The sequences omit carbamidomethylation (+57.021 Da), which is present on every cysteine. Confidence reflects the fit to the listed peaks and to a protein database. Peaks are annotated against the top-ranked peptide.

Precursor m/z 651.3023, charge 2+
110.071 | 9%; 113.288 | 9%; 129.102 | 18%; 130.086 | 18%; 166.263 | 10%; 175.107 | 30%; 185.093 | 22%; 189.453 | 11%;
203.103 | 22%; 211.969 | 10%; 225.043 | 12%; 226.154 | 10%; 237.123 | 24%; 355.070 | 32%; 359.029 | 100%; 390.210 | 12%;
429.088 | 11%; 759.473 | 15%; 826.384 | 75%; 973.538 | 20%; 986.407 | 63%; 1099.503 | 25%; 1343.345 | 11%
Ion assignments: 826.384 is y6; 175.107 is a2; 1099.503 is y8; 203.103 is b2; 185.093 is b2-H2O; 390.210 is y3
Best candidate: TTLCYICNTR 0.90
Elemental formula: C53H88N16O18S2 | Theoretical neutral mass: 1300.5904 Da | Precursor mass error: -0.3 ppm | Backbone bonds with an ion: 3 of 9 | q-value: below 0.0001 | Organism: Nitrososphaera viennensis

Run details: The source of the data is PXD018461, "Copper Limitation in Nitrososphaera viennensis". The sample comes from Nitrososphaera viennensis EN76. Sample conditions: strain: EN76; material: cells; treatment: copper limitation (TETA chelator); time: 13 days; extract: TRIzol protein extract. Digestion was done with trypsin. Tandem mass spectra were obtained on Q Exactive Plus. Peaks come from MaxQuant's processed lists, in which most multiply charged fragments are given as 1+.